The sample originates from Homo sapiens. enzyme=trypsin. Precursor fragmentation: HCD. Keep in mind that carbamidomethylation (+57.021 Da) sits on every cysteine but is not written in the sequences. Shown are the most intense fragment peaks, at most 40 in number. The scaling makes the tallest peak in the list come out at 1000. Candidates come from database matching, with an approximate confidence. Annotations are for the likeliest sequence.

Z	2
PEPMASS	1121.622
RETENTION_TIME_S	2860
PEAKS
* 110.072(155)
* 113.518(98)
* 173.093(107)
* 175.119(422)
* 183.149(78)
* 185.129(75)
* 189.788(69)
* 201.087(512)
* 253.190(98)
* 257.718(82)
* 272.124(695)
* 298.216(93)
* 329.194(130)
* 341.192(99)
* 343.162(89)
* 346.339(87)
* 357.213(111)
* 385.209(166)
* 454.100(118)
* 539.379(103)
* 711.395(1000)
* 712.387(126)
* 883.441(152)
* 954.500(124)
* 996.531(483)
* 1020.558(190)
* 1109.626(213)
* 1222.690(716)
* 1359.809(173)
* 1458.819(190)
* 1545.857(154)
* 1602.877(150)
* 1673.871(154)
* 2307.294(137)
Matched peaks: 175.119 y(1); 711.395 y(6); 883.441 y(8); 996.531 y(9); 1109.626 y(10); 1222.690 y(11); 1458.819 y(13); 1545.857 y(14); 1602.877 y(15); 201.087 b(2); 272.124 b(3); 385.209 b(4); 1020.558 b(11); 1359.809 b(14); 173.093 a(2); 357.213 a(4); 185.129 internal AL; 298.216 internal ALL; 343.162 internal DLN; 110.072 imm(H)
Putative peptide: AEALLAAGSHVIILGDLNTAHR - 99%
PTMs: none | Calculated mass: 2241.2230 Da | Cleavages seen: 12 of 21 | Protein match: DNA-(apurinic or apyrimidinic site) endonuclease 2 (APEX2, Q9UBZ4) | Protein positions: 182-203 | Organism: Homo sapiens